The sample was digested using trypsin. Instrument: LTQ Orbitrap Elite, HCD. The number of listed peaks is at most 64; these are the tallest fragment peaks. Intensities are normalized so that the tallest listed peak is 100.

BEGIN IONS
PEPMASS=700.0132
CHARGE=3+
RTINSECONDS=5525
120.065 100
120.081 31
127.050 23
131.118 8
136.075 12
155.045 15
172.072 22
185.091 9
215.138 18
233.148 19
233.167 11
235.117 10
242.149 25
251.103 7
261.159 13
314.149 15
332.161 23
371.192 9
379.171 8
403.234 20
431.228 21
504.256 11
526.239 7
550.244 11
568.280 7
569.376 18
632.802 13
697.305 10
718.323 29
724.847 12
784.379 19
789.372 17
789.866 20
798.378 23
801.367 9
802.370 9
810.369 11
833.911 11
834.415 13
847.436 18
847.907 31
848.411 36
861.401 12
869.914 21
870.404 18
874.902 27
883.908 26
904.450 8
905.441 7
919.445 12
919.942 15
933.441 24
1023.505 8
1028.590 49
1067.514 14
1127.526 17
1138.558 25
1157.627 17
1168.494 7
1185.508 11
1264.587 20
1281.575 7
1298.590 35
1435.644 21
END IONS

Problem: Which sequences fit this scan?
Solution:
* GNPGSHFC(cam)GGTLIHPSFVLT (confidence 99%)

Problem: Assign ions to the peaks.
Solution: y1 (120.065), imm F (120.081), b2-NH3 (155.045), b2 (172.072), y2-H2O (215.138), y2 (233.148), internal PSF-H2O (314.149), internal PSF (332.161), internal PGSH (379.171), internal PSFV (431.228), internal PGSHF (526.239), b7 (697.305), b14 2+ (718.323), b16-H2O 2+ (801.367), b16 2+ (810.369), y15-H2O 2+ (834.415), b17-H2O 2+ (874.902), b17 2+ (883.908), b18 2+ (933.441), b12-NH3 (1168.494), b12 (1185.508), b13-NH3 (1281.575), b13 (1298.590), b14 (1435.644)

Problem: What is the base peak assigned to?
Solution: m/z 120.065, ion y1, the last residue (T), charge 1+.

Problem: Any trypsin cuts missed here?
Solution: Zero.